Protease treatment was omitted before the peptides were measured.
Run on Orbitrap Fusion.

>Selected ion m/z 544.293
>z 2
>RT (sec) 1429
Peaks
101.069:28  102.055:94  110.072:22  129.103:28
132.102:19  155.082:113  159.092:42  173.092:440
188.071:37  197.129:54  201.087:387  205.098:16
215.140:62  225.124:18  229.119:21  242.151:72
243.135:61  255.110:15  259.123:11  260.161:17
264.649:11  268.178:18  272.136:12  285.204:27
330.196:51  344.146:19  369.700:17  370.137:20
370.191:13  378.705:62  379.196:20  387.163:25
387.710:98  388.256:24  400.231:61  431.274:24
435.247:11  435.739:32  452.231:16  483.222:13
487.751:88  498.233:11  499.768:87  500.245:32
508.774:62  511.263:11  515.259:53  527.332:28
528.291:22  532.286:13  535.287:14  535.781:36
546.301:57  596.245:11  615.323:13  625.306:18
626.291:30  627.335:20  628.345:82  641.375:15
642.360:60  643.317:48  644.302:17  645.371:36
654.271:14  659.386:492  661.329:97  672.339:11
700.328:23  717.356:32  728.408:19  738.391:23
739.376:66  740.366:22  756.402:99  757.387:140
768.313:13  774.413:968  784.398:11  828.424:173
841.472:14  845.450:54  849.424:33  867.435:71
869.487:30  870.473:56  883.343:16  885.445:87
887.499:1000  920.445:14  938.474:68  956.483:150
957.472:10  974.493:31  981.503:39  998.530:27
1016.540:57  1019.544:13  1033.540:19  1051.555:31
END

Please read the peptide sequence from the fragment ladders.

Converting the precursor at m/z 544.293 (2+) to neutral mass gives 1086.571 Da.

y series (read from the C-terminus; start 19.018, water plus a proton):
y1 132.102: +113.084 = L/I
y2 260.161: +128.059 = Q
y3 388.256: +128.095 = K
y5 659.386: +271.130 = perhaps D + R (order unknown)
y6 774.413: +115.027 = D
y7 887.499: +113.086 = L/I
y8 1016.540: +129.041 = E
MH+ exceeds the last y ion by 71.04, corresponding to A

Starting from a proton (1.007), the b series reads from the N-terminus:
b2 201.087: +200.080 = perhaps A + E, or C + P (order unknown)
b 700.328: +499.241 = a gap, not read here
b 828.424: +128.096 = K
b 956.483: +128.059 = Q
Between the last b ion and the whole peptide (MH+ - H2O): 113.09 = L/I

Sequence with mass gaps: AELD<271.130>KQL. L = Leu or Ile.

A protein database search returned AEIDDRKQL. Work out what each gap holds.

271.130 Da is DR, whose residues add up to 271.128.
Whole peptide: calculated 1086.567 Da, measured 1086.571.

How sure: confident, 99%
Matched peaks: imm. E = 102.06; y1 = 132.10; a2 = 173.09; b2 = 201.09; int(ID) = 229.12; y2-H2O = 242.15; y2-NH3 = 243.14; y2 = 260.16; int(DR) = 272.14; int(RK) = 285.20; y5^2+ = 330.20; int(IDD) = 344.15; y6-H2O^2+ = 378.71; y6-NH3^2+ = 379.20; int(DDR) = 387.16; y6^2+ = 387.71; y3 = 388.26; int(DRK) = 400.23; y7-H2O^2+ = 435.25; y7-NH3^2+ = 435.74; y8-H2O^2+ = 499.77; int(IDDR) = 500.25; y8^2+ = 508.77; int(DDRK) = 515.26; y4-NH3 = 527.33; int(DRKQ) = 528.29; precursor-H2O^2+ = 535.29; precursor-NH3^2+ = 535.78; y5-H2O = 641.38; y5-NH3 = 642.36; y5 = 659.39; b6 = 700.33; y6-H2O = 756.40; y6-NH3 = 757.39; y6 = 774.41; b7 = 828.42; y7-H2O = 869.49; y7-NH3 = 870.47; y7 = 887.50; b8-H2O = 938.47; b8 = 956.48; y8-H2O = 998.53; y8 = 1016.54